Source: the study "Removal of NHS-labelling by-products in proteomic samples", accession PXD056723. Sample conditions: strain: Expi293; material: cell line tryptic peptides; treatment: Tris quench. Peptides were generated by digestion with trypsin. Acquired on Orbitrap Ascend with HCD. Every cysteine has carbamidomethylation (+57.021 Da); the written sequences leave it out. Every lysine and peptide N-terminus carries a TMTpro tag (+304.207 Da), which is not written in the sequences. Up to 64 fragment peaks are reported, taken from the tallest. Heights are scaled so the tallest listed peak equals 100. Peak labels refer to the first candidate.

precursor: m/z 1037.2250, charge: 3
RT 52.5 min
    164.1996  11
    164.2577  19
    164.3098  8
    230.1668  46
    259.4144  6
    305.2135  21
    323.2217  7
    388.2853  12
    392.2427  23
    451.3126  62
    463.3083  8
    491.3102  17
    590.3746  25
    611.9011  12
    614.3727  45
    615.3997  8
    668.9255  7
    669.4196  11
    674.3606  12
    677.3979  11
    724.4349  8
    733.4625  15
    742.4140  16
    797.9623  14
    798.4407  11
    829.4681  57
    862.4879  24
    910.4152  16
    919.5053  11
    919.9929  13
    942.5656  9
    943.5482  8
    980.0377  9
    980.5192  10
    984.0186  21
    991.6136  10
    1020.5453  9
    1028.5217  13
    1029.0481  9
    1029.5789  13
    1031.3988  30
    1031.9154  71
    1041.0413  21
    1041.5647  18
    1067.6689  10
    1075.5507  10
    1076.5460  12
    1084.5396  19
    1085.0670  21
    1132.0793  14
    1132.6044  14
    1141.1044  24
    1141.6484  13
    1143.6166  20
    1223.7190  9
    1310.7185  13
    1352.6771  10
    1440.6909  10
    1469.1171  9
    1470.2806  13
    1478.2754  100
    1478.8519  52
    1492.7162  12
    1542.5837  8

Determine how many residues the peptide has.
19 residues in total.

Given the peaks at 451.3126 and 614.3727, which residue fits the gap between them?
The gap comes to 163.0601. The residue that fits is tyrosine (Y), residue mass 163.0633.

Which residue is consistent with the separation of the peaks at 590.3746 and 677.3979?
The peaks are 87.0233 apart, matching serine (S) with residue mass 87.0320.

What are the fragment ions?
y1 at 451.3126; y2 at 614.3727; y4 at 829.4681; y5 at 942.5656; y6 at 1029.5789; y7 at 1143.6166; b1 at 392.2427; b2 at 491.3102; b3 at 590.3746; b4 at 677.3979; b6^2 at 611.9011; b7^2 at 668.9255; b9^2 at 797.9623; b10^2 at 862.4879; b11^2 at 919.5053; b12^2 at 984.0186; b13^2 at 1041.0413; b14^2 at 1084.5396; b15^2 at 1141.1044; b8-H2O^2 at 724.4349; b14-H2O^2 at 1075.5507; b15-H2O^2 at 1132.0793; b15-NH3^2 at 1132.6044; a2 at 463.3083; whole tag at 305.2135

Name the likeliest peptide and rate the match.
SVVSLKNEEENENSISQYK
Match confidence: 0.99

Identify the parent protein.
Small ribosomal subunit protein mS35 (MRPS35, P82673, Homo sapiens), residues 295 to 313.

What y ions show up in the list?
y1, y2, y4, y5, y6 and y7.

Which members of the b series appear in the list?
b1, b2, b3, b4, b6, b7, b9, b10, b11, b12, b13, b14 and b15.

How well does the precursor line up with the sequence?
Calculation gives m/z 1037.2326, hence an error of -7.4 ppm.